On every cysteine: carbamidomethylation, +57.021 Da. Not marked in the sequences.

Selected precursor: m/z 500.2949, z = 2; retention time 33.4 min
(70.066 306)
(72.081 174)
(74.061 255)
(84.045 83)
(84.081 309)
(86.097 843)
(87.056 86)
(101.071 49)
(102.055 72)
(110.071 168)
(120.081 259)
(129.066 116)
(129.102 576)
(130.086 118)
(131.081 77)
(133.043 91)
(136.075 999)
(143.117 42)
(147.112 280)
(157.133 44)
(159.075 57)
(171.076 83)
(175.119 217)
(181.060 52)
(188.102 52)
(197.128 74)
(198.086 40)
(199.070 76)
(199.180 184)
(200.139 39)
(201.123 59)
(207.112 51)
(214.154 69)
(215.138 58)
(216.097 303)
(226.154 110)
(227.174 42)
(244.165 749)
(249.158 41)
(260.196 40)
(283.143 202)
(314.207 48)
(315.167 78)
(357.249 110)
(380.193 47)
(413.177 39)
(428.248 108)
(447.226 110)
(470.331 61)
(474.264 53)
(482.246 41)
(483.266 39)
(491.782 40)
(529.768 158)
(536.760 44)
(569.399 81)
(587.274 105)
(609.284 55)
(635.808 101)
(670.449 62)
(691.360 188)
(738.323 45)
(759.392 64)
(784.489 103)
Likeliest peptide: TNNTVIIPK
Conf.: 0.99
Modified residues: none
Molecular formula: C44H78N12O14
Mass error: -0.8 ppm
Backbone bonds with an ion: 7 of 8
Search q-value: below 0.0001
Precursor neutral mass: 998.575 Da
Residues the ladder does not order: T1-N2
What each peak is:
y1 147.112
y2 244.165
y3 357.249
y4 470.331
y5 569.399
y6 670.449
y7 784.489
b2 216.097
y1-H2O 129.102
y1-NH3 130.086
y2-H2O 226.154
b2-H2O 198.086
b2-NH3 199.070
b4-H2O 413.177
a1 74.061
a2 188.102
precursor-NH3²⁺ 491.782
int TVI 314.207
int NTV 315.167
int NTVI 428.248
immonium P 70.066
immonium V 72.081
immonium K-NH3 84.081
immonium L/I 86.097
immonium N 87.056

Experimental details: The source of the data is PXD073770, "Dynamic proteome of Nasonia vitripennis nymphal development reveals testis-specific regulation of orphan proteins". The biological material was derived from Nasonia vitripennis. Cleavage enzyme: trypsin. These spectra were measured on Q Exactive HF.